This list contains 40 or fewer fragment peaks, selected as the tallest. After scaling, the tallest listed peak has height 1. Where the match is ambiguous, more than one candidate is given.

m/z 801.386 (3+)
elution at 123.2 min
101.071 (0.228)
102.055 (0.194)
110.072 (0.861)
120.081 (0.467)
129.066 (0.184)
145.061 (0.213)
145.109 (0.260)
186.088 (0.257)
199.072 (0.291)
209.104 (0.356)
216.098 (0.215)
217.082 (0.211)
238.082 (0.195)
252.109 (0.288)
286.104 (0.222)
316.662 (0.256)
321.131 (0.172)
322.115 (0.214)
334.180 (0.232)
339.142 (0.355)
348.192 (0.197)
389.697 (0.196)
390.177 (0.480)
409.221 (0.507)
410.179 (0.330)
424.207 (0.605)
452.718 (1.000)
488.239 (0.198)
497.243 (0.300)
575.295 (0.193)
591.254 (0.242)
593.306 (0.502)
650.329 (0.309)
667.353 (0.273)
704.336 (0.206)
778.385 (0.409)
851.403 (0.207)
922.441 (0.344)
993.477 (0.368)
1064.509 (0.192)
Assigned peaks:
ion	m/z
immonium Q	101.071
immonium E	102.055
immonium H	110.072
immonium F	120.081
int GA	129.066
int SG	145.061
tag ion	145.109
int GQ	186.088
int SE-H2O	199.072
int HA	209.104
int QS	216.098
int SE	217.082
int NH	252.109
int SNH-H2O	321.131
int SNH	339.142
int SLF	348.192
y3	390.177
b2	409.221
int SNHA	410.179
b4-H2O	575.295
y5	591.254
b4	593.306
b5	650.329
y6	704.336
b6	778.385
y7	851.403
b8	922.441
b9	993.477
b10	1064.509
Sequences that fit:
1. [iTRAQ4plex]-YTPSGQSGAAASESLFISNHAY, probability 99%
Modified residues: an iTRAQ 4-plex tag on the N-terminus
Formula: C103[13C]3H156N27[15N]O36
Calculated monoisotopic mass: 2401.1308 Da
Cleavages seen: 11 of 21
Taxon: Mus musculus
Stretches of unproven order: Y1-T2, P3-S4, S7-G8, A11-L15, S18-N19, H20-Y22

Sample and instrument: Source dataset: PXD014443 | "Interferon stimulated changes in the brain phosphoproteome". In terms of species, the sample is from Mus musculus. Digestion: trypsin. Tandem mass spectra were obtained on Q Exactive.